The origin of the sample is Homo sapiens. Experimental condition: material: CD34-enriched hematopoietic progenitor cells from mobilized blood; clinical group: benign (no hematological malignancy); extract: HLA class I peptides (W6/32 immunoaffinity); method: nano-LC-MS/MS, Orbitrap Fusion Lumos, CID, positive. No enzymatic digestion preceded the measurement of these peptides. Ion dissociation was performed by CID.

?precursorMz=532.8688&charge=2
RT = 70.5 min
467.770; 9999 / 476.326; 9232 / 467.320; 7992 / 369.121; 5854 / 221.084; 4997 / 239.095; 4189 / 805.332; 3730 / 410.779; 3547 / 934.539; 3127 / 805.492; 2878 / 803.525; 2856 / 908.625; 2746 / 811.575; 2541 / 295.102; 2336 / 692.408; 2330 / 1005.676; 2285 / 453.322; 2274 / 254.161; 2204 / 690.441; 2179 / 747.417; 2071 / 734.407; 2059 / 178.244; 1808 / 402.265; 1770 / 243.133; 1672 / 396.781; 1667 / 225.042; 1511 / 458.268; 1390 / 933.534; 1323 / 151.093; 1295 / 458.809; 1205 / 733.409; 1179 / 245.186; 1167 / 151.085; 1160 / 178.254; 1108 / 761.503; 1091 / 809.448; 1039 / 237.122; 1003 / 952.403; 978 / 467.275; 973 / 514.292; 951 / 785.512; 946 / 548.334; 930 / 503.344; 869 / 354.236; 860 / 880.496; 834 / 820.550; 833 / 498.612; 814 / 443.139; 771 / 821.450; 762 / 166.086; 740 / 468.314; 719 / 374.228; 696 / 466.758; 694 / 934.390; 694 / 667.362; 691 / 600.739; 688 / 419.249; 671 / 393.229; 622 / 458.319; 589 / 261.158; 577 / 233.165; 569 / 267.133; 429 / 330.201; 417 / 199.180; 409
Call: PRALRLLLL, uncertain
Ions assigned: {"y2": 245.186, "b2": 254.161, "b6^2+": 354.236, "b7-NH3^2+": 402.265, "b7^2+": 410.779, "b8-H2O^2+": 458.319, "b8-NH3^2+": 458.809, "b8^2+": 467.320, "b6-NH3": 690.441, "b7-NH3": 803.525, "y7": 811.575, "b7": 820.550}